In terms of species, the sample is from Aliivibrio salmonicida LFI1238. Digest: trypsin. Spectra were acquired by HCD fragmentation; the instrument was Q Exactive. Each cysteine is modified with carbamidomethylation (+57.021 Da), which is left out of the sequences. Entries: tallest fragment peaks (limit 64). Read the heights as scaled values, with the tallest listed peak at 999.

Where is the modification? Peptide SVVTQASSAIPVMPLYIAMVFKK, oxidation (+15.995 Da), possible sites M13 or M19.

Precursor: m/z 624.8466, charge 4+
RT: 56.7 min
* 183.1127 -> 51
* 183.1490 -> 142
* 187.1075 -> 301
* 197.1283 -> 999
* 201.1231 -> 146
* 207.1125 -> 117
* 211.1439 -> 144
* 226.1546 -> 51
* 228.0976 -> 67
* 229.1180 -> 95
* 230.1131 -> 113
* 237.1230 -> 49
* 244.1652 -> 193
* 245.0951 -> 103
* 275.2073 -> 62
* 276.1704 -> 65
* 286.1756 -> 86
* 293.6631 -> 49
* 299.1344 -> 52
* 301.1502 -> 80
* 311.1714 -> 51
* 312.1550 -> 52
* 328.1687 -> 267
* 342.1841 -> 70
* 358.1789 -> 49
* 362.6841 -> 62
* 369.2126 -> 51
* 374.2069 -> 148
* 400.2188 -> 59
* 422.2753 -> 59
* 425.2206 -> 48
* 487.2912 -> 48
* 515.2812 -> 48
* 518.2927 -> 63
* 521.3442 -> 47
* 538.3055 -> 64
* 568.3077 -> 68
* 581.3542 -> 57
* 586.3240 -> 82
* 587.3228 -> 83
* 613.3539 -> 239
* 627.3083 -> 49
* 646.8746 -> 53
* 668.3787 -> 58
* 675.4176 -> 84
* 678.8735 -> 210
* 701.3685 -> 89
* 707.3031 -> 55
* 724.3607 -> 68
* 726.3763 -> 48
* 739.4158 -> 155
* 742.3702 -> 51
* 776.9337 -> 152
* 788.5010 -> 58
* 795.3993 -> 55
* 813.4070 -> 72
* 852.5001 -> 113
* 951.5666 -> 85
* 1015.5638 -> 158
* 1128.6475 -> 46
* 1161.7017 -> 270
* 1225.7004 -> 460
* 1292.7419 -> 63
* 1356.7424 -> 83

The modification sits at M19, so the peptide is SVVTQASSAIPVMPLYIAM[Oxidation]VFKK. Ion(s) y10²⁺ at 613.3539, y8 at 1015.5638 and y10 at 1225.7004: match for M19, no match for M13.

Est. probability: 0.99
Assignments: y10 at 1225.7004 | b2 at 187.1075 | y10-CH4SO at 1161.7017 | internal-PVM at 328.1687 | y10²⁺ at 613.3539 | y11²⁺ at 678.8735 | y8 at 1015.5638 | y6 at 739.4158 | y13²⁺ at 776.9337 | internal-PLY at 374.2069 | y7 at 852.5001 | internal-PVMPLY at 701.3685 | b3 at 286.1756 | y8-CH4SO at 951.5666 | y6-CH4SO at 675.4176 | y11 at 1356.7424 | b6 at 586.3240 | internal-TQA at 301.1502 | b9-H2O at 813.4070 | internal-MPL at 342.1841 | b6-H2O at 568.3077 | internal-PVMPL at 538.3055 | y13³⁺ at 518.2927 | y11-CH4SO at 1292.7419 | y2 at 275.2073 | y3 at 422.2753 | internal-VTQA at 400.2188 | y7-CH4SO at 788.5010 | y5 at 668.3787 | y10-CH4SO²⁺ at 581.3542 | y11-CH4SO²⁺ at 646.8746 | b8-H2O at 742.3702 | b4-H2O at 369.2126 | internal-PVMP at 425.2206 | b5 at 515.2812 | internal-PLYI at 487.2912 | y4 at 521.3442 | y9 at 1128.6475